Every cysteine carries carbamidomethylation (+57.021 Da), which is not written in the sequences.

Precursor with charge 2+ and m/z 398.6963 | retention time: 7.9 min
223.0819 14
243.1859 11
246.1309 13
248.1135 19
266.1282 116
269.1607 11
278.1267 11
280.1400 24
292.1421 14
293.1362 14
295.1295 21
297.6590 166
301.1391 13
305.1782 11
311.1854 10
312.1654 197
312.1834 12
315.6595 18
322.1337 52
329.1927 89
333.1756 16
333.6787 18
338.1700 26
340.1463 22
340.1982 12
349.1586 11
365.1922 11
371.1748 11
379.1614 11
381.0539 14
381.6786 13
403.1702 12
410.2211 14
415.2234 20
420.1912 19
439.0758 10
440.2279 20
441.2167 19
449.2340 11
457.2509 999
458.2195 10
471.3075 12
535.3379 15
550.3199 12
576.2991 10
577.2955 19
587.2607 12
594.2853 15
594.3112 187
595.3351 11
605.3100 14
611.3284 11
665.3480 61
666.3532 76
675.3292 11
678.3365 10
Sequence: MAHGAPGR (0.98)
Modifications: none; Calculated mass: 795.3810 Da; Intensity explained: 70%; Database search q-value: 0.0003; From protein: DNA polymerase III, delta' subunit (CCNA_01899, A0A0H3C919); Taxon: Caulobacter vibrioides; Observed mass: 795.378 Da
What each peak is: 457.2509 (y5), 312.1654 (y3-NH3), 594.3112 (y6), 297.6590 (y6^2+), 329.1927 (y3), 665.3480 (y7), 322.1337 (b3-H2O), 340.1463 (b3), 440.2279 (y5-NH3), 333.1756 (y7^2+), 311.1854 (y3-H2O)

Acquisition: The sample under study is from Caulobacter vibrioides NA1000. The peptides come from proteins digested with trypsin. Measured on timsTOF Pro.